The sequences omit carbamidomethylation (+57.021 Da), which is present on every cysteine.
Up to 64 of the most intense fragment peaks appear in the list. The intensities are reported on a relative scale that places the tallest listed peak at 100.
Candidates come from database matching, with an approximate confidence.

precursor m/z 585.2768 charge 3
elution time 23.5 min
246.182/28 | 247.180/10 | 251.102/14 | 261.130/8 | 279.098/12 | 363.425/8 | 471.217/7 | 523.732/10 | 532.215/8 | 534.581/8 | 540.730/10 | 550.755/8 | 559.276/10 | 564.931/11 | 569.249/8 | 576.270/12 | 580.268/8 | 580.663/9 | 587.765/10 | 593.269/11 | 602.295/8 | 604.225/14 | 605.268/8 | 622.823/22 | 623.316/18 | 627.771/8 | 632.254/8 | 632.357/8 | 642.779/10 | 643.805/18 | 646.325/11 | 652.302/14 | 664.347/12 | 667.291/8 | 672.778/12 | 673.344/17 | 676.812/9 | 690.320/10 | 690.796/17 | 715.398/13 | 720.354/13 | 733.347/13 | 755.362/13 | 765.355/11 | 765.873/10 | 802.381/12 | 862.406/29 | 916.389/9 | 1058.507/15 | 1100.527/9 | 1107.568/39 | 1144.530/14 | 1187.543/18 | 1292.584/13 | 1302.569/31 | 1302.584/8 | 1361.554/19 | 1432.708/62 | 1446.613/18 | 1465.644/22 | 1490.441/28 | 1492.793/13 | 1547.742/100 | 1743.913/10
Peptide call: [Carbamyl]-YDSTHGRFDGTVEVK [more likely than not, 75%]
Annotated peaks: y2+ +VK = 246.182, y6+ = 632.357, y10+ = 1107.568, y11++ +H = 622.823, y12++ +T = 673.344, y13+ +S = 1432.708, y14+ +D = 1547.742, y12-H2O++ = 664.347, y14-NH3++ = 765.873, b11-NH3++ = 632.254

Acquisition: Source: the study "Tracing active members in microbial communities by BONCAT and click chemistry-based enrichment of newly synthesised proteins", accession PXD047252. Species in the dataset: Saccharomyces cerevisiae and Escherichia coli str. K-12 substr. W3110. The study develops a workflow to enrich newly synthesised proteins labelled by BONCAT (azidohomoalanine) using click chemistry and streptavidin affinity capture for metaproteomics. It was tested on a mixture of AHA-labelled E. coli shifted from glucose to lactose and unlabelled yeast. It was then applied to a laboratory biogas reactor community shifted from glucose to ethanol. Conditions of this sample: extract: newly synthesised protein eluate (amino acid-blocked streptavidin beads). Digestion enzyme: trypsin. MS instrument: Bruker Daltonics timsTOF series.